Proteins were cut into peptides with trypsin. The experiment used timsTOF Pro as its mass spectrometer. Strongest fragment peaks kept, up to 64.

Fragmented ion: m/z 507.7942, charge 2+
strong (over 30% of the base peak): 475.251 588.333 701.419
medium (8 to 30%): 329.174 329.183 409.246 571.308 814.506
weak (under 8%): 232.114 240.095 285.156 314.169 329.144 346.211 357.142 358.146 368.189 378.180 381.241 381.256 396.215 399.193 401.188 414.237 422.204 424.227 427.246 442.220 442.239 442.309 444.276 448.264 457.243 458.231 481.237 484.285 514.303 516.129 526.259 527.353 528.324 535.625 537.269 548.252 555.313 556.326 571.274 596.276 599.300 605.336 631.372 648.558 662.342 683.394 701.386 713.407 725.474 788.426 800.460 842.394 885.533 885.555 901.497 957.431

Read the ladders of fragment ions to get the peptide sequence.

The neutral mass of the precursor (m/z 507.7942, 2+) is 1013.574 Da.

y fragments, read from the C-terminus, starting with one water and one proton (19.018):
y ion 346.211: +327.193 = an unassigned stretch
y ion 475.251: +129.040 = E
y ion 588.333: +113.082 = L/I
y ion 701.419: +113.086 = L/I
y ion 814.506: +113.087 = L/I
y ion 885.533: +71.027 = A
Last y ion to whole peptide (MH+): 129.05 = E

Reading, N- to C-terminus: EALLLE<gap 327.193> (unresolved stretches are given as masses). L = Leu or Ile.

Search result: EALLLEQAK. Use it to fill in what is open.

QAK weighs 327.191, for the gap of 327.193.
Its calculated mass is 1013.576 Da, and the precursor gives 1013.574.

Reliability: 0.99
Ions assigned:
mz,ion
314.17,b3+
329.14,internal-EQA
329.18,y3-NH3+
346.21,y3+
409.25,b4-H2O+
457.24,y4-H2O+
458.23,y4-NH3+
475.25,y4+
571.31,y5-NH3+
588.33,y5+
701.42,y6+
814.51,y7+
885.53,y8+